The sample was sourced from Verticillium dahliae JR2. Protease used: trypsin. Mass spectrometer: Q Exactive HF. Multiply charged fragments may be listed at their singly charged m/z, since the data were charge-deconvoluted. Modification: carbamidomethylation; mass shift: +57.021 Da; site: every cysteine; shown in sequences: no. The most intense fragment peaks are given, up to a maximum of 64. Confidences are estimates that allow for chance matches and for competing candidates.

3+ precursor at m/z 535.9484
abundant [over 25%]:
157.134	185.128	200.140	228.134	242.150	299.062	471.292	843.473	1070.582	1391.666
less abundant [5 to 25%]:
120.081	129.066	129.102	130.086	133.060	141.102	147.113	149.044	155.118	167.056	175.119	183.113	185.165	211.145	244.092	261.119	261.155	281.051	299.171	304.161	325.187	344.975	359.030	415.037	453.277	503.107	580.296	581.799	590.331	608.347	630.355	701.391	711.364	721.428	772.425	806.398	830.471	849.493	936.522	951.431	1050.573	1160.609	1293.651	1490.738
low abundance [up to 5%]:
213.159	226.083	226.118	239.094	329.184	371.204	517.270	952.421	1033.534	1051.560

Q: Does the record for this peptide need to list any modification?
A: No, nothing to report.

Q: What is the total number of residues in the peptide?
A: The peptide is 16 residues long.

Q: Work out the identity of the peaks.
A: 147.11 [y1 +K], 261.16 [y2 +N], 471.29 [y4 +PL], 608.35 [y5 +H], 721.43 [y6 +L], 849.49 [y8 +GA], 936.52 [y9 +S], 1050.57 [y10 +N], 1293.65 [y12 +DQ], 711.36 [y14++ +GA], 185.13 [b2 +AL], 242.15 [b3 +G], 129.10 [y1-H2O], 130.09 [y1-NH3], 1033.53 [y10-NH3], 517.27 [y10-NH3++], 1160.61 [y11-H2O], 157.13 [a2], 244.09 [internal-GAD], 325.19 [internal-PLN], 329.18 [internal-SGAL]

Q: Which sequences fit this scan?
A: ALGADQNSGALHPLNK
Probability correct: 99%

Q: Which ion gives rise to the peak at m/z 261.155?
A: The identity of the m/z 261.155 peak is y2: the last 2 residues (NK), charge 1+.

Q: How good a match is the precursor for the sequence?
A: From the calculated m/z, 535.9496, an error of -2.3 ppm follows.

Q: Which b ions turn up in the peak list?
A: b2 and b3.